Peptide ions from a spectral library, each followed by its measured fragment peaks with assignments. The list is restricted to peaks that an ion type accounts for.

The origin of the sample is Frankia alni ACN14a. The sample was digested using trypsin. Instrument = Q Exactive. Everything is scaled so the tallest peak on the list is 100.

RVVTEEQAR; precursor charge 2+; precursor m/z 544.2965
84.045 3 immonium E-H2O
101.071 5 immonium Q
102.056 2 immonium E
112.087 10 immonium R-NH3
157.108 16 y1-H2O
158.092 19 y1-NH3
175.119 38 y1
228.183 2 a2
229.129 11 y2-NH3
239.149 2 b2-NH3
246.156 2 y2
256.177 2 b2
284.164 1 b5-H2O²⁺
348.690 2 b6-H2O²⁺
355.246 9 b3
357.693 5 b6²⁺
374.215 14 y3
456.291 5 b4
503.256 16 y4
535.289 13 precursor-H2O²⁺
535.783 100 precursor-NH3²⁺
568.307 3 b5-NH3
585.333 20 b5
632.300 3 y5
686.380 5 a6
697.351 2 b6-NH3
714.377 23 b6
733.350 11 y6
825.417 2 b7-NH3
832.413 19 y7
842.439 14 b7
885.484 11 a8
913.476 13 b8
914.464 6 y8-NH3
931.489 23 y8
Match confidence: 99%

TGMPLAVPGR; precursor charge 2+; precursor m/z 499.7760
70.066 46 immonium P
72.081 29 immonium V
74.061 2 a1
86.097 100 immonium L/I
104.053 94 immonium M
112.087 2 immonium R-NH3
131.082 3 a2
143.118 5 int. AV-CO
157.133 4 int. LA-CO
158.093 2 y1-NH3
159.076 22 b2
169.134 4 int. VP-CO
171.113 3 int. AV
175.119 21 y1
183.149 59 int. PL-CO
185.129 5 int. LA
197.128 1 int. VP
211.144 32 int. PL
282.181 19 int. PLA
290.118 7 b3
312.163 10 y3-NH3
329.193 42 y3
342.185 1 int. MPL
355.221 69 y7²⁺
381.249 8 int. PLAV
420.745 3 y8²⁺
428.262 22 y4
612.383 39 y6
709.436 88 y7
Match confidence: 95%

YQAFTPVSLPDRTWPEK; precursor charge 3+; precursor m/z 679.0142
147.113 20 y1
159.092 7 immonium W
169.134 33 int. PV-CO
171.113 9 int. TP-CO
173.129 7 int. SL-CO
181.097 100 int. TP-H2O
191.118 14 int. AF-CO
197.129 20 int. PV
199.108 10 int. TP
200.103 7 int. QA
201.123 7 int. SL
219.113 24 int. AF
221.129 11 int. FT-CO
227.102 13 int. PE
249.123 8 int. FT
266.151 11 int. PVS-H2O
275.103 31 b2-NH3
284.162 16 int. PVS
292.129 87 b2
320.158 13 int. AFT
326.171 6 int. LPD
363.166 25 b3
373.210 51 y3
397.244 6 int. PVSL
614.822 11 y10²⁺
664.347 6 y11²⁺
673.003 7 precursor-H2O³⁺
712.880 97 y12²⁺
754.399 6 y13-H2O²⁺
754.895 9 y13-NH3²⁺
763.402 24 y13²⁺
816.434 15 y6
828.435 6 y14-NH3²⁺
836.938 11 y14²⁺
863.452 6 y15-H2O²⁺
872.459 19 y15²⁺
927.481 7 y16-H2O²⁺
927.977 11 y16-NH3²⁺
931.460 6 y7
1010.510 7 y8-H2O
1011.498 9 y8-NH3
1028.517 90 y8
1141.599 14 y9
1228.634 47 y10
1327.706 13 y11
1424.749 39 y12
Match confidence: 99%